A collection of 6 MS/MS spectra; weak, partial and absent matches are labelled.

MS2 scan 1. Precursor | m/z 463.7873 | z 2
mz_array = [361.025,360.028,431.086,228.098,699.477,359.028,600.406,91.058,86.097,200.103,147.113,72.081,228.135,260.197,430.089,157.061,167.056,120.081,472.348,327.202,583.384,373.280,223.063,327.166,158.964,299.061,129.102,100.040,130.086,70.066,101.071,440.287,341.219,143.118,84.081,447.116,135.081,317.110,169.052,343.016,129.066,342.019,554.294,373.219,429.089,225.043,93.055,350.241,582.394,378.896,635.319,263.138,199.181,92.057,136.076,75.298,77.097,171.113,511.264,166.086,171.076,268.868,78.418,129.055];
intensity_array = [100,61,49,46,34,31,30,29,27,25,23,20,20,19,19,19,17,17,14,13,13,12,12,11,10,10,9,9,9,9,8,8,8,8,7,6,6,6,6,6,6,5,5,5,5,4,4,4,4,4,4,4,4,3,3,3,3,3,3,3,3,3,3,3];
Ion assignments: {"y1": 147.11, "y2": 260.20, "y3": 373.28, "b2": 200.10, "b5": 554.29, "y1-H2O": 129.10, "y1-NH3": 130.09, "imm. P": 70.07, "imm. K-NH3": 84.08, "imm. L/I": 86.10, "imm. Q": 101.07}
Hits:
1) AQEPKLLK: very weak

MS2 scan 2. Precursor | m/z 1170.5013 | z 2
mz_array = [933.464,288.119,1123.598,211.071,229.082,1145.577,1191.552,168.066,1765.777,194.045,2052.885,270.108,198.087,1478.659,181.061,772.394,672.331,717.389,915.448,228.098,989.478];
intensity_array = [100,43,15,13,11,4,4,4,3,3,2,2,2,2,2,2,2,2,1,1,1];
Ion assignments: none made
Hits: none found

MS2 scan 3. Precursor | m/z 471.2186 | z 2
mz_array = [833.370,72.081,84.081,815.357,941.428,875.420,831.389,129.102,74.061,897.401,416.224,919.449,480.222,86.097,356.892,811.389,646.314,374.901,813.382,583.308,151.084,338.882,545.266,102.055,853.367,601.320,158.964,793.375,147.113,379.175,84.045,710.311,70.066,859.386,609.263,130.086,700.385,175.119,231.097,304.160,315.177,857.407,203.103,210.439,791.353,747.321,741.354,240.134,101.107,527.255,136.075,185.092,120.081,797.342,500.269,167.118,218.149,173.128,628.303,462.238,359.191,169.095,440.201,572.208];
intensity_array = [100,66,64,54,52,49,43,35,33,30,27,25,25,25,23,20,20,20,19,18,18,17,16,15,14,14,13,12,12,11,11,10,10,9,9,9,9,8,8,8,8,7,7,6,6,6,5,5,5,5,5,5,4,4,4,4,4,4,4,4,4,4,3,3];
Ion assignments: none made
Hits: none found

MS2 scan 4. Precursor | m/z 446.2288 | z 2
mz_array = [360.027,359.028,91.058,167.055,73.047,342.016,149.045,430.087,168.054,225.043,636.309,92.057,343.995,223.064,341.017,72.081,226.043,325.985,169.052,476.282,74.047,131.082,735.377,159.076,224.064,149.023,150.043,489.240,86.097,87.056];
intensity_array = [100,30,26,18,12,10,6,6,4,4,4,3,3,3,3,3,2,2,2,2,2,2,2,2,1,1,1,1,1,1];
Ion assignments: {"y4": 476.28, "imm. V": 72.08, "imm. L/I": 86.10, "imm. N": 87.06}
Hits:
1) DSNVTSLR: weak

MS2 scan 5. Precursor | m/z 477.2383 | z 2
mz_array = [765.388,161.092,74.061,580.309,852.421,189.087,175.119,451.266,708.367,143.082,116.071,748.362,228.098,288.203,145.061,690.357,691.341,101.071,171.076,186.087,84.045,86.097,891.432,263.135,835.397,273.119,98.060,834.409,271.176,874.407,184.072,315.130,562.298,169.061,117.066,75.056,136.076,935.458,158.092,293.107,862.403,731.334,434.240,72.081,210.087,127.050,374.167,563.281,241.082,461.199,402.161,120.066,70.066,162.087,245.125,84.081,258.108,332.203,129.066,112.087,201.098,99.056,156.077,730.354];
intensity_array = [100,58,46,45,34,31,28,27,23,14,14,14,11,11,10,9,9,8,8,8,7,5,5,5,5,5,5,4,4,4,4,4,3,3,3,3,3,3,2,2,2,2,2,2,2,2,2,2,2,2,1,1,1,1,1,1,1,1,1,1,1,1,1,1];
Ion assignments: none made
Hits: none found

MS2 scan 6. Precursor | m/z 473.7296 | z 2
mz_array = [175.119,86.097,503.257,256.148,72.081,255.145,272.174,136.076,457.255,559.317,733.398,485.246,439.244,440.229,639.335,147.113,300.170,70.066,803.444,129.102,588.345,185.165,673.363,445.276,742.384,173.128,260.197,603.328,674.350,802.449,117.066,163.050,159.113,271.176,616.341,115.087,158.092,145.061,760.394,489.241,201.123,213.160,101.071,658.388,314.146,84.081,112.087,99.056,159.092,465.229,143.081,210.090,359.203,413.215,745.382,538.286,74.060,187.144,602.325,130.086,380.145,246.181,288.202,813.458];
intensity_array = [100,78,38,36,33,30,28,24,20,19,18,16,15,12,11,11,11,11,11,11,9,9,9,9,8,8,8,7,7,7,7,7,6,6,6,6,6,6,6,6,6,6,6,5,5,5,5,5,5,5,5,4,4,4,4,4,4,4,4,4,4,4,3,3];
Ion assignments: none made
Hits: no reliable match

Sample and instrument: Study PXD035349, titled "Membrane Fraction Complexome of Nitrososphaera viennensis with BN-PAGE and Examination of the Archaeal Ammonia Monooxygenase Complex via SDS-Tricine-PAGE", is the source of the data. The sample material stems from Nitrososphaera viennensis EN76. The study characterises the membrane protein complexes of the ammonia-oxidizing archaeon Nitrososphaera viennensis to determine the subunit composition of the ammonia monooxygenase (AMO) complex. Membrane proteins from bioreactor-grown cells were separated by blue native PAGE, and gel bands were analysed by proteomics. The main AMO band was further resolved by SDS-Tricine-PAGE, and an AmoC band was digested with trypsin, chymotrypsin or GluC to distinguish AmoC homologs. Membrane fractions were isolated by ultracentrifugation, solubilised with DDM and separated by 3-12% BN-PAGE or 15% SDS-Tricine-PAGE. Gel bands were reduced, alkylated and digested with trypsin, chymotrypsin or GluC, then desalted on C18 StageTips. Analysis by nanoLC-MS/MS on a Q Exactive HF-X with HCD. Peptides were produced with trypsin as the protease. These are deconvoluted peaks, so an ion of higher charge, the precursor included, can appear at its 1+ m/z.